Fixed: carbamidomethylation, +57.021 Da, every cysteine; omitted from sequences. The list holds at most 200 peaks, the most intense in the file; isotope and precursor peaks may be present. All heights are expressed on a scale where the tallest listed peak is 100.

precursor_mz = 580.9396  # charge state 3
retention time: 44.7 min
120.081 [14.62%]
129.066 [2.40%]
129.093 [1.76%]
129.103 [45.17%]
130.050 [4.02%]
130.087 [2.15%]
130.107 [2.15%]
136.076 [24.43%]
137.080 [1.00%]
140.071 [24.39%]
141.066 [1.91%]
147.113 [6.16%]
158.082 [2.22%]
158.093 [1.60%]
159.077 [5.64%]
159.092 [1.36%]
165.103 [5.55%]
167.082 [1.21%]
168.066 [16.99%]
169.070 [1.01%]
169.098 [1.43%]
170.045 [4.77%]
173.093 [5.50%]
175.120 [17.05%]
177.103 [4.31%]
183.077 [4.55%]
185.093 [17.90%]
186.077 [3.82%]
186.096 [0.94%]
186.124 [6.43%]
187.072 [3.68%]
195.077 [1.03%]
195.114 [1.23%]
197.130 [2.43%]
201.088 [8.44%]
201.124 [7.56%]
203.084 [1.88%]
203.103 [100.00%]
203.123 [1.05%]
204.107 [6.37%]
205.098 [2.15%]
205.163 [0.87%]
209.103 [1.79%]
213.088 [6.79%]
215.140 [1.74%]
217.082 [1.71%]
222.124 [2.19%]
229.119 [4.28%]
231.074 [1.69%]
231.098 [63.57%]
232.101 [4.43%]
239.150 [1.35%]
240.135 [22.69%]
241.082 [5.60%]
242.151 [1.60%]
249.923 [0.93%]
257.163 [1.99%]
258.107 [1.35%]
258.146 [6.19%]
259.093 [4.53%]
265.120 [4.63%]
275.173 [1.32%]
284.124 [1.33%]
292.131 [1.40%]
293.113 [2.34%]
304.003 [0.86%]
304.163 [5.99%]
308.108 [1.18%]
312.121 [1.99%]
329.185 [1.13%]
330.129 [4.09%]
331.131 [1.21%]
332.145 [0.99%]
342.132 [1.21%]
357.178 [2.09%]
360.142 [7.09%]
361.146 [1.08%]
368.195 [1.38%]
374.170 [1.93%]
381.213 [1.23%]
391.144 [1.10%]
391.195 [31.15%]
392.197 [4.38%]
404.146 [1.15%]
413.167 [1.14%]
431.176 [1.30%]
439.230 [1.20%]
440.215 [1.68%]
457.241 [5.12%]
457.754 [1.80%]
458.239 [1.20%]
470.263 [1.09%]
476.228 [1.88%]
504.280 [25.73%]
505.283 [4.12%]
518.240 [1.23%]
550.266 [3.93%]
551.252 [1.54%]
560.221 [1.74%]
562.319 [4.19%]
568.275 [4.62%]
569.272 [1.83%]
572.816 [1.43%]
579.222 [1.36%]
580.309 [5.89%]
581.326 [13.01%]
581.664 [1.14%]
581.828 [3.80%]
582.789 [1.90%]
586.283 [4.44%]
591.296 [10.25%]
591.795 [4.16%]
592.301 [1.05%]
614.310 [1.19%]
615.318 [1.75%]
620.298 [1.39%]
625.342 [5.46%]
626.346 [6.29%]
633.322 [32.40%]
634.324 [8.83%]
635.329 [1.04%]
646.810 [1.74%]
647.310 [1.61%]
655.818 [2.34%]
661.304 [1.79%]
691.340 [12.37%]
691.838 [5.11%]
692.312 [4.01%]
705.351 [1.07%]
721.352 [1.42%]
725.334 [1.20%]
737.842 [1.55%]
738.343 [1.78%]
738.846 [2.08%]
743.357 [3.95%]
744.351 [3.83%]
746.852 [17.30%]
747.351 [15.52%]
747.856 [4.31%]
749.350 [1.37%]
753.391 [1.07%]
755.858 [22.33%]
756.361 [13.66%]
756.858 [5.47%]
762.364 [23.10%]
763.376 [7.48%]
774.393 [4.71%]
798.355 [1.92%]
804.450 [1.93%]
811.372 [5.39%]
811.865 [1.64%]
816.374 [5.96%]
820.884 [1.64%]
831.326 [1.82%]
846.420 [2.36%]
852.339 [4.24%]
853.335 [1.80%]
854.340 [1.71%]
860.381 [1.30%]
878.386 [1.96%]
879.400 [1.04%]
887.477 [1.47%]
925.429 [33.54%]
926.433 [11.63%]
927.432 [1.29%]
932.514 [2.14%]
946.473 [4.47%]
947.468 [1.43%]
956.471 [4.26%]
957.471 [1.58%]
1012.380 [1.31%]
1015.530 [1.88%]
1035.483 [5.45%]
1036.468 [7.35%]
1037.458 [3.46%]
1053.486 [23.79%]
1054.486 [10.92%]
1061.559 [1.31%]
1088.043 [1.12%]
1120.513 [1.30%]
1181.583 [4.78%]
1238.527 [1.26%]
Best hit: TEEAEKQYEEISER
Probability correct: 99%
Other contenders: n/a
Precursor error: +6.9 ppm
Backbone bonds with an ion: 12 of 13
Protein's organism: Nematostella vectensis
Measured neutral mass: 1739.797 Da
Peak labels: 175.120: y1, 304.163: y2, 391.195: y3, 504.280: y4, 633.322: y5, 762.364: y6, 925.429: y7, 1053.486: y8, 1181.583: y9, 591.296: y9(2+), 655.818: y10(2+), 691.340: y11(2+), 755.858: y12(2+), 231.098: b2, 360.142: b3, 431.176: b4, 560.221: b5, 816.374: b7, 158.093: y1-17, 374.170: y3-17, 615.318: y5-18, 744.351: y6-18, 1035.483: y8-18, 1036.468: y8-17, 518.240: y8-18(2+), 646.810: y10-18(2+), 746.852: y12-18(2+), 811.372: y13-18(2+), 213.088: b2-18, 342.132: b3-18, 413.167: b4-18, 203.103: a2, 332.145: a3, 173.093: internal EA-28, 183.077: internal EA-18, 201.088: internal EA, 201.124: internal IS, 217.082: internal SE, 240.135: internal EK-18, 241.082: internal EE-18, 257.163: internal KQ, 258.146: internal EK, 259.093: internal EE, 265.120: internal YE-28, 292.131: internal QY, 293.113: internal YE, 312.121: internal EEA-18, 329.185: internal AEK, 330.129: internal EEA, 457.241: internal AEKQ, 136.076: immonium Y, 137.080: immonium Y isotope, 204.107: a2 isotope, 232.101: b2 isotope, 331.131: internal EEA isotope, 361.146: b3 isotope, 392.197: y3 isotope, 458.239: internal AEKQ isotope, 505.283: y4 isotope, 591.795: y9(2+) isotope, 592.301: y9(2+) 2nd isotope, 634.324: y5 isotope, 635.329: y5 2nd isotope, 647.310: y10-18(2+) isotope, 691.838: y11(2+) isotope, 747.351: y12-18(2+) isotope, 747.856: y12-18(2+) 2nd isotope, 756.361: y12(2+) isotope, 756.858: y12(2+) 2nd isotope, 926.433: y7 isotope, 927.432: y7 2nd isotope, 1054.486: y8 isotope

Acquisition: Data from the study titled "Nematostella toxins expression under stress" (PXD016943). Species of origin: Nematostella vectensis. Sample conditions: material: whole polyps (3 females pooled); strain: North Carolina population; treatment: control (20 °C, normal conditions). Enzyme used for proteolysis: trypsin. Acquired on Q Exactive with HCD.